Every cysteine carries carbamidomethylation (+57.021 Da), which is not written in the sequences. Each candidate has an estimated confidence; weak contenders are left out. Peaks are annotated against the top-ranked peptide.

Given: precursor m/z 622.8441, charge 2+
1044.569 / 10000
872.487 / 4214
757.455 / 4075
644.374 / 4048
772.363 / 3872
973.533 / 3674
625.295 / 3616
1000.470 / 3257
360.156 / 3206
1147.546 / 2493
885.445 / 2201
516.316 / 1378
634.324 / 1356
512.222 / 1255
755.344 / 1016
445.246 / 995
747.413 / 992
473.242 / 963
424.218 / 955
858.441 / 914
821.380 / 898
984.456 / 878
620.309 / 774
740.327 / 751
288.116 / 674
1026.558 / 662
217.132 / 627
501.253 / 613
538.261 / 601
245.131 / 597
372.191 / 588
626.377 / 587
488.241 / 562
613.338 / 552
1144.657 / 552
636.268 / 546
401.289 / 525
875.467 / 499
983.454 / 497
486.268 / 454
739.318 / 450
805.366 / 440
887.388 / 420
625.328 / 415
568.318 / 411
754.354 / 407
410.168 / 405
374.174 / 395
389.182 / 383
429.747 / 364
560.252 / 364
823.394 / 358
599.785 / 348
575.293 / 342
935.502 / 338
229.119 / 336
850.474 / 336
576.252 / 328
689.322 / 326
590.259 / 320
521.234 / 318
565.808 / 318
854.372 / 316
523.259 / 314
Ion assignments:
- y3+, 401.29
- b5+, 488.24
- y4+, 516.32
- y5+, 644.37
- y6+, 757.46
- y7+, 872.49
- y8+, 973.53
- y9-H2O+, 1026.56
- y9+, 1044.57
Sequence: TVATDIQDLLR (almost certain)
PTMs: none | Molecular formula: C53H93N15O19 | Calculated mass: 1243.6772 Da | Precursor mass error: -2.9 ppm | Bond coverage: 7 of 10

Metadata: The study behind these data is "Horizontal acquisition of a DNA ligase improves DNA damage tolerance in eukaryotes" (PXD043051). The sample was sourced from Adineta vaga. Conditions of this sample: material: whole animal soluble protein extract. The protease here was trypsin. MS/MS acquired on timsTOF Pro.